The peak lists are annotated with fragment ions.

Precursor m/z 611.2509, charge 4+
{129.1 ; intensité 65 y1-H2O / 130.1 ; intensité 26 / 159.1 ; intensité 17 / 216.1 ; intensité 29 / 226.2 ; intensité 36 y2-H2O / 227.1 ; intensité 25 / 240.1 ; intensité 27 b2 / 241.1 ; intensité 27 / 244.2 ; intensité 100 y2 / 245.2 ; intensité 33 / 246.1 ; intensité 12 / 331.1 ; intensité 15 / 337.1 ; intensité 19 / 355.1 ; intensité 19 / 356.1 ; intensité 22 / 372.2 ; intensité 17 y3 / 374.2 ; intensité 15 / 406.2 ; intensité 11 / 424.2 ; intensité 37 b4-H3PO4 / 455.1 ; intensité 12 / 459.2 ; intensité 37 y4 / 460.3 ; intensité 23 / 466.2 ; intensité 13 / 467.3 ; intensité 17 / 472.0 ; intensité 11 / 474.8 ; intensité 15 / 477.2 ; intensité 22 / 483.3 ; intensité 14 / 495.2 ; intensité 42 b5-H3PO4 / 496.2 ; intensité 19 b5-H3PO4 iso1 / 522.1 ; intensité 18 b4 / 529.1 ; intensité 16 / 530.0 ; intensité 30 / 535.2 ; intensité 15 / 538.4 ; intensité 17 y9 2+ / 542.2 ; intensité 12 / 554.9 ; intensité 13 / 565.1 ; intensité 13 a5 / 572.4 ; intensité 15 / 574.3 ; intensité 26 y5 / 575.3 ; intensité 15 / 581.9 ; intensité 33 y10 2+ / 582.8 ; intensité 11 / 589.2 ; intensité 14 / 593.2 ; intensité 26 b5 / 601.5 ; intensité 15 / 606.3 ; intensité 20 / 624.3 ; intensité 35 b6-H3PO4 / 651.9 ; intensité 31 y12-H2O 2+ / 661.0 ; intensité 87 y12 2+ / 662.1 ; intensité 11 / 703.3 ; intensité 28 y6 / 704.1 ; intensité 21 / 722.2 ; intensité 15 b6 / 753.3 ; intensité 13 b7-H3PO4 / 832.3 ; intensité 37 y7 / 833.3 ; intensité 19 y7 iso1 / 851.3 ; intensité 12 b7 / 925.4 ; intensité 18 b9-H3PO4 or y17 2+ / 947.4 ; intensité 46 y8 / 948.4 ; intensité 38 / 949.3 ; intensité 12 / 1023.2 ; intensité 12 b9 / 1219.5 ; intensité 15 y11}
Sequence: (pyro)-QKS(ph)DAEEDGVTGSQDEEDSKPK
Chance of being right: 0.99
Molecular formula: C94H149N26O48P
Calculated mass: 2440.9755 Da
Error: -0.4 ppm
Matched intensity: 57%
Protein: Calnexin (Canx, P35564)
Taxon: Mus musculus
Order not shown by the fragments: Q1-K2, S3-D4, D8-G9, P21-K22

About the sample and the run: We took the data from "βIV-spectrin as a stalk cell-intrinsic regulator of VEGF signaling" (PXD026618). This sample is of Mus musculus origin. The peptides were measured on Orbitrap Fusion Lumos. Fragment tolerance: 0.5 m/z.